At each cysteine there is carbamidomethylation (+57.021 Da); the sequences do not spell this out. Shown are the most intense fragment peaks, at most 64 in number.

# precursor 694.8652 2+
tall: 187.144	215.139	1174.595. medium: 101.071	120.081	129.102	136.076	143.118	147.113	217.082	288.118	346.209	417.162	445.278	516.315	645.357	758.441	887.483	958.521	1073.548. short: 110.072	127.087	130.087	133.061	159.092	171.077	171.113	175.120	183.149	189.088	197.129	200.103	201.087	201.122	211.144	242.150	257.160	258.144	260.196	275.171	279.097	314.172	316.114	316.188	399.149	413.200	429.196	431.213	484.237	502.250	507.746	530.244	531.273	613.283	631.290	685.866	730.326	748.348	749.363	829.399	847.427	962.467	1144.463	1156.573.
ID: TLTDAEIEAVAQK
Assignment confidence: 99%
Alternatives: none
Molecular formula: C59H101N15O23 | Cleavages seen: 11 of 12 | Order not fixed by the main ion series: T1-L2
What each peak is: 147.113 y1, 275.171 y2, 346.209 y3, 445.278 y4, 516.315 y5, 645.357 y6, 758.441 y7, 887.483 y8, 958.521 y9, 1073.548 y10, 1174.595 y11, 215.139 b2, 316.188 b3, 431.213 b4, 502.250 b5, 631.290 b6, 129.102 y1-18, 130.087 y1-17, 257.160 y2-18, 258.144 y2-17, 197.129 b2-18, 413.200 b4-18, 484.237 b5-18, 613.283 b6-18, 187.144 a2, 685.866 prec-18(2+), 143.118 internal AV-28, 171.113 internal AV, 189.088 internal TD-28, 200.103 internal AQ, 201.087 internal AE, 217.082 internal TD, 242.150 internal AVA, 288.118 internal TDA, 314.172 internal AEI, 316.114 internal DAE, 417.162 internal TDAE, 429.196 internal DAEI, 101.071 imm(Q)

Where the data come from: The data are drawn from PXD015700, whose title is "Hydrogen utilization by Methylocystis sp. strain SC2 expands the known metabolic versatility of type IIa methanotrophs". The origin of the sample is Methylocystis hydrogenophila. Recorded for this sample: strain: SC2; material: cells. Digestion of the proteins employed trypsin. MS used: Q Exactive.